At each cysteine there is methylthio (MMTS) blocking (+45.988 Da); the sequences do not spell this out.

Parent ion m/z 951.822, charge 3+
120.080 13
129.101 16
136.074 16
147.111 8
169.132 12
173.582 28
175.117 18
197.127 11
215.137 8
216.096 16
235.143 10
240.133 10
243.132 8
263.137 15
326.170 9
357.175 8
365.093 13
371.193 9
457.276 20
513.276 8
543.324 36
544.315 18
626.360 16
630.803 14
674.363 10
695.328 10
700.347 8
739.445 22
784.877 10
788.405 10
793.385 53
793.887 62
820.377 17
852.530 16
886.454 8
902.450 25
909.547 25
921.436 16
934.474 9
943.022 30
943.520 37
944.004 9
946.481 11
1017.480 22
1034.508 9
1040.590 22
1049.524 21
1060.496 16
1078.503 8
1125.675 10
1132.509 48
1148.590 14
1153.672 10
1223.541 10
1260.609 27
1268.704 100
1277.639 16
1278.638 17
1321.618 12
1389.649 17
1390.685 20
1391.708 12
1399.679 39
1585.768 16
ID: GRDLAILLGMLDPVEKDDNNMPVTAR [99%]
Explained intensity: 53% | Bond coverage: 17 of 25 | Residues whose order the peaks leave open: G1-A5, P13-V14, P22-A25
Assignments:
* 1268.704 = b_12
* 793.887 = y_14(2+)+i
* 793.385 = y_14(2+)
* 1132.509 = y_10
* 543.324 = y_5
* 1260.609 = y_11
* 909.547 = b_9
* 902.450 = y_8
* 1017.480 = y_9
* 1040.590 = b_10
* 739.445 = b_7
* 175.117 = y_1
* 1389.649 = y_12
* 1585.768 = y_14
* 852.530 = b_8
* 626.360 = b_6
* 630.803 = y_11(2+)
* 169.132 = internal-PV-CO
* 197.127 = internal-PV
* 788.405 = y_7
* 1153.672 = b_11
* 784.877 = y_14-NH3(2+)
* 1125.675 = a_11
* 695.328 = y_12(2+)
* 674.363 = y_6
* 326.170 = internal-LDP
* 513.276 = b_5

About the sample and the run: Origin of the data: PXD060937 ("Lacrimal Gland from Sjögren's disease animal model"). The sample material stems from Mus musculus. Recorded for this sample: material: lacrimal gland; strain: BALB/c; health: healthy control; time: 38 weeks of age; extract: urea lysate, S-Trap tryptic digest. Proteins were proteolysed with trypsin. Which instrument and fragmentation? Orbitrap Fusion ETD and HCD.